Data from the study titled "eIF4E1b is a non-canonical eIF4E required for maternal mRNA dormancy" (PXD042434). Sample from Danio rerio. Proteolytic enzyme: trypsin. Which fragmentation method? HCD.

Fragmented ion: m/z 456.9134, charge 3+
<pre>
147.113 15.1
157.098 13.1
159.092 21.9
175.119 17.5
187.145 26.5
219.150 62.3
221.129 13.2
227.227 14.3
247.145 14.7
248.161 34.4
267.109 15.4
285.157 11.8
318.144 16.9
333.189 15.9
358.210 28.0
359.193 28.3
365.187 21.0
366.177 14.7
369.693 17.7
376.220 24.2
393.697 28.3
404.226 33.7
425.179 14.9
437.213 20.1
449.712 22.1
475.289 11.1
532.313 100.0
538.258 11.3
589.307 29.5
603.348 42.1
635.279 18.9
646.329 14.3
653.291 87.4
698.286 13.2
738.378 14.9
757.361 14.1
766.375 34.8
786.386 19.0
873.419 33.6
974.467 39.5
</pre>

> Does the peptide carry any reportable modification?
No modification to report.

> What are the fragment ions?
| m/z | ion |
|---|---|
| 147.113 | y1 |
| 157.098 | int GV |
| 248.161 | y2 |
| 267.109 | int EH |
| 285.157 | int GVQ |
| 318.144 | b6-H2O++ |
| 358.210 | y3-H2O |
| 359.193 | y3-NH3 |
| 366.177 | int HLD |
| 376.220 | y3 |
| 425.179 | b4 |
| 475.289 | y4 |
| 532.313 | y5 |
| 538.258 | b5 |
| 603.348 | y6 |
| 635.279 | b6-H2O |
| 653.291 | b6 |
| 738.378 | a7 |
| 766.375 | b7 |

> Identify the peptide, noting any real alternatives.
GTEHLDLAGVQTK
How sure: 90%

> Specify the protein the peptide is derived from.
PPFIA-binding protein 1a (ppfibp1a, A0A0J9YJ57), residues 439 to 451.

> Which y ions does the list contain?
y1, y2, y3, y4, y5 and y6.

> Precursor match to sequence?
The deviation from the calculated m/z of 456.9088 is +10.1 ppm.